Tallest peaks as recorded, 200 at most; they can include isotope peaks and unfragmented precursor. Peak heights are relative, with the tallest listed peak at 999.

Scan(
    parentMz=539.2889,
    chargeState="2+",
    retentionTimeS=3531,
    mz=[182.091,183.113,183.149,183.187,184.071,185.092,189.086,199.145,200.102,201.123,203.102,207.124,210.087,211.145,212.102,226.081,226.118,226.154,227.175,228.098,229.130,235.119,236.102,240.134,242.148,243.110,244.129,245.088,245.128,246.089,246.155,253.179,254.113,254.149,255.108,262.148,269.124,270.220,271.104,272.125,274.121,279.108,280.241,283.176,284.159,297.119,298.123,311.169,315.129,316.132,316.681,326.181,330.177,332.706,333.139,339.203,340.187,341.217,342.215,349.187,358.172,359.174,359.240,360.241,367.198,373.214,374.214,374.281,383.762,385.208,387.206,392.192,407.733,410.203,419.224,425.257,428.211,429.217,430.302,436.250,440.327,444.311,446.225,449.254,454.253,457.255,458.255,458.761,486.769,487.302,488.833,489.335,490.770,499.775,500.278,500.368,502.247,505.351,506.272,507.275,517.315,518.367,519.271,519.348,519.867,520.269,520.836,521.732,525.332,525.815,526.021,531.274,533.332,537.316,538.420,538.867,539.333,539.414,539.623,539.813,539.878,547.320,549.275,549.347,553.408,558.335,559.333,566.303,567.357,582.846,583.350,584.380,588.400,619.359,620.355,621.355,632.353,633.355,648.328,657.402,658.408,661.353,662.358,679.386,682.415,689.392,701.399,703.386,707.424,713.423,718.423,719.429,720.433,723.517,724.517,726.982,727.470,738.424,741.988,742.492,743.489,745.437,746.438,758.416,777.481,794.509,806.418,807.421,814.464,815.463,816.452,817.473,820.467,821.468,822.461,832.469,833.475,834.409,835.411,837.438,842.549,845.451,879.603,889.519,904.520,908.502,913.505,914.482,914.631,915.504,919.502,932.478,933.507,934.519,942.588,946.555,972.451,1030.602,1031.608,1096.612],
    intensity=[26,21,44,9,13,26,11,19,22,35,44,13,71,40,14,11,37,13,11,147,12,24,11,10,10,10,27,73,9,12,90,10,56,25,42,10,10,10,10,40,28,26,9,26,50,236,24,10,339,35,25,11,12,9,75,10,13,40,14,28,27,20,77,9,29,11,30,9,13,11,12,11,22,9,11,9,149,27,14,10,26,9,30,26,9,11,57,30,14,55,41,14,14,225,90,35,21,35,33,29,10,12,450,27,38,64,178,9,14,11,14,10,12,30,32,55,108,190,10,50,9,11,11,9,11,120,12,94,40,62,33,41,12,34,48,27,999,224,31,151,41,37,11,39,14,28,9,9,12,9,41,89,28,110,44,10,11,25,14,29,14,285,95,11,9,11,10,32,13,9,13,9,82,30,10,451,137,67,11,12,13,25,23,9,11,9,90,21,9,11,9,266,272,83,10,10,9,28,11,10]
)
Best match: [Carbamyl]-TTSILC[Carbamidomethyl]LAR
Est. probability: 99%
Mods: carbamylation on the N-terminus and carbamidomethylation on C6; Elemental formula: C44H80N14O15S; Precursor mass error: -1.5 ppm; Intensity explained: 45%; Source protein: Replication factor C subunit 2 (RFC2, P35250); Position in protein: 83-91; Precursor neutral mass: 1076.563 Da; Order not shown by the fragments: A8-R9
Ions assigned: internal SI-H2O (183.11); internal TS (189.09); internal SI (201.12); internal IL (227.18); b2-H2O (228.10); y2-NH3 (229.13); y2 (246.16); internal LC[Carbamidomethyl] (274.12); b3-H2O (315.13); b3-H2O iso1 (316.13); y5^2+ (316.68); b3 (333.14); y3-NH3 (342.22); y3 (359.24); y3 iso1 (360.24); internal ILC[Carbamidomethyl] (387.21); y7-H2O^2+ (407.73); b4-H2O (428.21); b4-H2O iso1 (429.22); b4 (446.23); y8-H2O^2+ (458.26); y8-H2O^2+ iso1 (458.76); y4-NH3 (502.25); y4 (519.27); y4 iso1 (520.27); y5 (632.35); y5 iso1 (633.36); y6 (745.44); y6 iso1 (746.44); y7-H2O (814.46); y7-H2O iso1 (815.46); y7 (832.47); y7 iso1 (833.48); y8-H2O (915.50); y8 (933.51)

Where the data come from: Source organism: Homo sapiens. Sample details: strain: BT-474; material: cultured breast cancer cells; extract: full proteome, hydrophilic strong anion exchange fractionation; fraction: 1. Peptides were generated by digestion with trypsin. Tandem mass spectra were obtained by HCD.